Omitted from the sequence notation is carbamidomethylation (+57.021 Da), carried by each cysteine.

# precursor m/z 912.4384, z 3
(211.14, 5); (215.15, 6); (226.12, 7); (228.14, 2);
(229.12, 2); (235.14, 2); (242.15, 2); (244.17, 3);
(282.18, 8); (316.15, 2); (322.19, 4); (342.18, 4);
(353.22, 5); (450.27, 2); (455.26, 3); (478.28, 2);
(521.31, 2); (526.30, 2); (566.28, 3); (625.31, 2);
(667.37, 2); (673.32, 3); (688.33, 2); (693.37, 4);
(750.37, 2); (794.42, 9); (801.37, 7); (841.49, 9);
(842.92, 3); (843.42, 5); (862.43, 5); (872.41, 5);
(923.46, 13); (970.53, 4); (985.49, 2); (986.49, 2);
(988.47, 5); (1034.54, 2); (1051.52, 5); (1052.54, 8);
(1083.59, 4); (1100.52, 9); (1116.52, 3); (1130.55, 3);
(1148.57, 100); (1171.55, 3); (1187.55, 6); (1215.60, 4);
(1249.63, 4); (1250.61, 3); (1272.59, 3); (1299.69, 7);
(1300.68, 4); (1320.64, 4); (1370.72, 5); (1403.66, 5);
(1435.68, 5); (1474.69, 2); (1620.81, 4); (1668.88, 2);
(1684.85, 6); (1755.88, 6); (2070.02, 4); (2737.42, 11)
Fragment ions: internal LP = 211.14, internal PQ = 226.12, internal DL = 229.12, internal LPA = 282.18, b3 = 316.15, y2 = 322.19, y4 = 478.28, y10-NH3++ = 566.28, y11++ = 625.31, b7 = 688.33, y6 = 693.37, y7 = 794.42, y8 = 923.46, b10 = 988.47, y9 = 1051.52, b11 = 1116.52, y10-H2O = 1130.55, y10 = 1148.57, b12 = 1187.55, y11 = 1249.63, y12 = 1320.64, y13 = 1435.68
Candidate: SDLPAGFGGWQAIDATPQETSQGVFR (0.99)
Modified residues: none
Formula: C121H179N33O40
Calculated monoisotopic mass: 2734.2987 Da
Mass error: -1.9 ppm
Intensity explained: 53%
Bond coverage: 15 of 25
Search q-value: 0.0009
Taxon: Danio rerio
Neutral mass: 2734.293 Da
Stretches of unproven order: S1-L3, P4-F7, G8-W10, S21-Q22, G23-V24, F25-R26

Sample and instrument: The sample comes from Danio rerio. Sample conditions: material: regenerating mandible tissue. The proteins had been digested by trypsin. The mass spectrometer used for acquisition was Q Exactive HF. Where isotope peaks gave a fragment's charge, it was converted to its singly charged m/z.